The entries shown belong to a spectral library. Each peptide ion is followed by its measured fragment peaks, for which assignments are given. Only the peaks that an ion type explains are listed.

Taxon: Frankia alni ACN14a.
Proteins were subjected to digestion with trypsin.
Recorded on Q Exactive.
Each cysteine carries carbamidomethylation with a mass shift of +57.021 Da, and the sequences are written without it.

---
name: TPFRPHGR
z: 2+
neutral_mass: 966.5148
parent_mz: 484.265
peakList:
  - [793.413, 5.79, "b7"]
  - [752.391, 20.37, "y6-NH3"]
  - [605.329, 17.12, "y5-NH3"]
  - [502.279, 15.03, "b4"]
  - [475.753, 83.80, "precursor-NH3²⁺"]
  - [475.259, 40.85, "precursor-H2O²⁺"]
  - [466.252, 100.00, "y4"]
  - [449.227, 4.95, "y4-NH3"]
  - [433.741, 35.49, "y7²⁺"]
  - [425.227, 62.07, "y7-NH3²⁺"]
  - [385.212, 6.15, "y6²⁺"]
  - [311.680, 13.52, "y5²⁺"]
  - [245.131, 4.50, "int PF"]
  - [232.141, 14.10, "y2"]
  - [217.133, 5.53, "int PF-CO"]
  - [215.114, 4.18, "y2-NH3"]
  - [199.108, 14.23, "b2"]
  - [175.119, 78.54, "y1"]
  - [171.112, 27.90, "a2"]
  - [158.092, 5.80, "y1-NH3"]
  - [120.081, 13.19, "imm F"]
  - [112.087, 21.13, "imm R-NH3"]
  - [110.071, 6.95, "imm H"]
  - [74.061, 17.60, "a1"]
  - [70.066, 72.98, "imm P"]
ID confidence: secure

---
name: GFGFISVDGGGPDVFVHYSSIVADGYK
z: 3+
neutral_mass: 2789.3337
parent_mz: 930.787
peakList:
  - [1584.803, 14.64, "y14"]
  - [1485.734, 50.68, "y13"]
  - [1338.674, 34.16, "y12"]
  - [1239.600, 88.96, "y11"]
  - [1191.592, 28.27, "y23²⁺"]
  - [1135.052, 75.05, "y22²⁺"]
  - [1126.549, 12.56, "y22-NH3²⁺"]
  - [1126.026, 7.48, "y22-H2O²⁺"]
  - [1102.541, 60.01, "y10"]
  - [1091.530, 25.71, "b12"]
  - [1041.994, 68.95, "y20²⁺"]
  - [1033.493, 6.32, "y20-NH3²⁺"]
  - [984.479, 56.93, "y19²⁺"]
  - [955.964, 13.51, "y18²⁺"]
  - [939.481, 45.80, "y9"]
  - [927.460, 18.86, "y17²⁺"]
  - [898.943, 16.91, "y16²⁺"]
  - [852.442, 16.83, "y8"]
  - [792.902, 14.12, "y14²⁺"]
  - [652.332, 29.49, "y6"]
  - [620.301, 13.57, "y11²⁺"]
  - [553.261, 45.46, "y5"]
  - [522.268, 7.23, "b5"]
  - [494.277, 45.48, "a5"]
  - [482.227, 27.34, "y4"]
  - [409.187, 57.91, "b4"]
  - [381.193, 93.31, "a4"]
  - [367.198, 79.00, "y3"]
  - [318.180, 5.90, "int GFI"]
  - [310.175, 12.79, "y2"]
  - [262.119, 100.00, "b3"]
  - [213.086, 5.92, "int PD"]
  - [205.097, 62.94, "b2"]
  - [201.123, 5.64, "int IS"]
ID confidence: secure

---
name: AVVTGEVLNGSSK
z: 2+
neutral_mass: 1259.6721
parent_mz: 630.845
peakList:
  - [1090.576, 24.07, "y11"]
  - [991.505, 65.32, "y10"]
  - [974.484, 4.33, "y10-NH3"]
  - [973.503, 5.56, "y10-H2O"]
  - [890.457, 55.14, "y9"]
  - [833.440, 10.88, "y8"]
  - [704.394, 18.42, "y7"]
  - [605.324, 28.59, "y6"]
  - [492.241, 23.66, "y5"]
  - [475.215, 4.71, "y5-NH3"]
  - [387.186, 6.68, "int VTGE"]
  - [378.198, 12.23, "y4"]
  - [371.231, 7.30, "b4"]
  - [288.119, 8.03, "int TGE"]
  - [286.140, 4.37, "int GEV"]
  - [270.181, 17.68, "b3"]
  - [234.145, 5.94, "y2"]
  - [201.124, 25.86, "int VT"]
  - [183.113, 5.94, "int VT-H2O"]
  - [173.129, 18.80, "int VT-CO"]
  - [171.113, 100.00, "b2"]
  - [159.077, 6.05, "int TG"]
  - [147.113, 7.62, "y1"]
  - [143.118, 74.27, "a2"]
  - [129.103, 6.74, "y1-H2O"]
ID confidence: secure